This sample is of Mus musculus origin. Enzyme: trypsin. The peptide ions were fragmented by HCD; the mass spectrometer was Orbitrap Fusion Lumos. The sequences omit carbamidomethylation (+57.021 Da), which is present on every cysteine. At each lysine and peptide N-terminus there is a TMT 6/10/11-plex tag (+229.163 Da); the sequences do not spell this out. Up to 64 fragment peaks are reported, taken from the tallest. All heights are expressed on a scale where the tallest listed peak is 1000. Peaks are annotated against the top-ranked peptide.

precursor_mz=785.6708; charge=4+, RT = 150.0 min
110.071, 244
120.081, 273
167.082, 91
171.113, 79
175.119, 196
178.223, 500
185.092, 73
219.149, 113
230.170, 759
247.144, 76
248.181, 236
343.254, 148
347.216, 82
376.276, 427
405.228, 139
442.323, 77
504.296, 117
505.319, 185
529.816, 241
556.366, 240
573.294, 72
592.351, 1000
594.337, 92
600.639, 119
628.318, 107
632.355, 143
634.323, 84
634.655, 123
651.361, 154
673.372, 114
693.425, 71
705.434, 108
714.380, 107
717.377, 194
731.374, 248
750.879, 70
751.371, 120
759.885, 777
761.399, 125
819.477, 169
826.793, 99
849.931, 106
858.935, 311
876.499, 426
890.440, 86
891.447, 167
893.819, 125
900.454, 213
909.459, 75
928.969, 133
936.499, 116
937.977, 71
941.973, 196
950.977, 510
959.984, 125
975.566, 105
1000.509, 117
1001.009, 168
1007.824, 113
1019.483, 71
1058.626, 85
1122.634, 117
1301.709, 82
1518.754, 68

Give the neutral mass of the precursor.
First m/z − 1.00728, then × 4: 3138.654 Da.

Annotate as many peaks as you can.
{"y1 +K": 376.276, "y2 +E": 505.319, "y3 +S": 592.351, "y4 +I": 705.434, "y5 +N": 819.477, "y6 +G": 876.499, "y7 +V": 975.566, "y8 +F": 1122.634, "b1 +L": 343.254, "b5": 1058.626, "b5^2": 529.816, "b6^2 +E": 594.337, "b7 +N": 1301.709, "b7^2": 651.361, "b8^2 +C": 731.374, "b9 +G": 1518.754, "b9^2": 759.885, "b11^2 +PT": 858.935, "b12^2 +T": 909.459, "b13^2 +T": 959.984, "b9-H2O^2": 750.879, "b9-NH3^2": 751.371, "b11-H2O^2": 849.931, "b12-H2O^2": 900.454, "b13-H2O^2": 950.977, "b14-H2O^2": 1000.509, "b14-NH3^2": 1001.009, "int VF-CO": 219.149, "int VF": 247.144, "immonium F": 120.081, "intact tag": 230.170}

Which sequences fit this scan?
LKENDENCGPTTTVFVGNISEK (prob. 0.99)

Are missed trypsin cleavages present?
Yes, 1: after K2.

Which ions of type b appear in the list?
b1, b5, b6, b7, b8, b9, b11, b12 and b13.

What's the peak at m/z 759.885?
m/z 759.885 is assigned as b9^2, that is, the first 9 residues (LKENDENCG), charge 2+.

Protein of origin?
RNA-binding protein 25 (Rbm25, B2RY56), residues 76 to 97.